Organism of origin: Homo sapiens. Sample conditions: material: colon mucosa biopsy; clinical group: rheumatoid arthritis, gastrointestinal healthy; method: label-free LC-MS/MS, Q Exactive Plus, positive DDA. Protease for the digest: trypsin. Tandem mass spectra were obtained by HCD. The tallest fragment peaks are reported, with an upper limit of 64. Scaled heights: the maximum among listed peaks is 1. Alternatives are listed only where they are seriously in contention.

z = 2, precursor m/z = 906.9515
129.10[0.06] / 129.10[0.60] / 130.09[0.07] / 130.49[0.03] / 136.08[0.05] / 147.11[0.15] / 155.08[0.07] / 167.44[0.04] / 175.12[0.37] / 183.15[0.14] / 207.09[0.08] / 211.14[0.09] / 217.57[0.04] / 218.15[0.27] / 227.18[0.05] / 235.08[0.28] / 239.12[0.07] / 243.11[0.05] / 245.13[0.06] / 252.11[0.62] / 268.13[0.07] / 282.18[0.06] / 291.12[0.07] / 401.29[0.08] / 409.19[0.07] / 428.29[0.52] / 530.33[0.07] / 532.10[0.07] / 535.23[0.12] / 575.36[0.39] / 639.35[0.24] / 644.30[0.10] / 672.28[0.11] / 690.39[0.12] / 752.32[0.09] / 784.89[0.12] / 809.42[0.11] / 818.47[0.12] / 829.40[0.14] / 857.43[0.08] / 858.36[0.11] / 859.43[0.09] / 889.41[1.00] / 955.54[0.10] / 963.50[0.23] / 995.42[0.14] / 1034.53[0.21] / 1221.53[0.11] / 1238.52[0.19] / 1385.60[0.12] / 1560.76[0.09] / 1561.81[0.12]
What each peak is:
* 129.10 = y1-H2O
* 130.09 = y1-NH3
* 147.11 = y1
* 155.08 = internal GP
* 183.15 = internal PI-CO
* 211.14 = internal PI
* 218.15 = y2
* 235.08 = b2-NH3
* 245.13 = internal FP
* 252.11 = b2
* 282.18 = internal PIA
* 291.12 = b3-H2O
* 428.29 = y4
* 535.23 = b5
* 575.36 = y5
* 644.30 = a6
* 672.28 = b6
* 690.39 = y6
* 818.47 = y7
* 858.36 = b7
* 955.54 = y8
* 995.42 = b8
* 1221.53 = b10-NH3
* 1385.60 = b11
* 1561.81 = y13
Call: HNGPEHWHKDFPIAK
Confidence: 99%
Calculated mass: 1811.8856 Da
Intensity explained: 55%
Bond coverage: 10 of 14
From protein: Carbonic anhydrase 2 (CA2, P00918)
Residues: 10-24
Observed mass: 1811.888 Da
Residues the ladder does not order: H1-N2, G3-E5, P12-I13